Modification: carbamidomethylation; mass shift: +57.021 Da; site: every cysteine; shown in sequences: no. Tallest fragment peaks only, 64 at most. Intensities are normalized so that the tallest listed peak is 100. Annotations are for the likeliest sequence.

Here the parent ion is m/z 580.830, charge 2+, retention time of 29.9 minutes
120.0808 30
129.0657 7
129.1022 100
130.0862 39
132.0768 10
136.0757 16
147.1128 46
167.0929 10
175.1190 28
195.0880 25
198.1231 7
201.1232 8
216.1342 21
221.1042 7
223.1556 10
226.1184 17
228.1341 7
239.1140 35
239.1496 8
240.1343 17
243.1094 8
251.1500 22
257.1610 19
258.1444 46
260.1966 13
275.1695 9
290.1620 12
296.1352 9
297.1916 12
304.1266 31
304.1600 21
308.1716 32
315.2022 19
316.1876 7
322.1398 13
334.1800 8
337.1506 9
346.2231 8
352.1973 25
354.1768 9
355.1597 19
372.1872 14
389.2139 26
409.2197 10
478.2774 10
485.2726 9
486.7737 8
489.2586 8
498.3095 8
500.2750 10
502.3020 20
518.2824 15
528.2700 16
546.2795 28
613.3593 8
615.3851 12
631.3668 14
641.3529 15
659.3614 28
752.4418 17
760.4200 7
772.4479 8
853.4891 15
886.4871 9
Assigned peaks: {"147.1128": "y1 +K", "275.1695": "y2 +Q", "389.2139": "y3 +N", "502.3020": "y4 +L", "615.3851": "y5 +L", "752.4418": "y6 +H", "853.4891": "y7 +T", "308.1716": "b3 +LGH", "409.2197": "b4 +T", "546.2795": "b5 +H", "659.3614": "b6 +L", "772.4479": "b7 +L", "886.4871": "b8 +N", "129.1022": "y1-H2O", "130.0862": "y1-NH3", "257.1610": "y2-H2O", "258.1444": "y2-NH3", "372.1872": "y3-NH3", "485.2726": "y4-NH3", "486.7737": "y8-H2O(2+)", "290.1620": "b3-H2O", "528.2700": "b5-H2O", "641.3529": "b6-H2O", "518.2824": "a5", "631.3668": "a6", "296.1352": "internal GHT", "352.1973": "internal THL", "478.2774": "internal HLLN", "489.2586": "internal HTHL"}
Interpretation: LGHTHLLNQK
Confidence: 99%
Molecular formula: C51H85N17O14
Calculated monoisotopic mass: 1159.6462 Da
Bond coverage: 7 of 9
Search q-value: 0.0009
Protein: Flagellin (TDE_1004, Q73NZ6)
Measured neutral mass: 1159.645 Da
Specificity: one end was not made by the enzyme
Stretches of unproven order: L1-H3

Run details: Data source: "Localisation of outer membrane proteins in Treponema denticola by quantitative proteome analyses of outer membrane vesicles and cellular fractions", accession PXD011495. The sample was prepared from Treponema denticola ATCC 35405. Recorded for this sample: strain: ATCC 35405. The protease here was trypsin. Instrument | Q Exactive.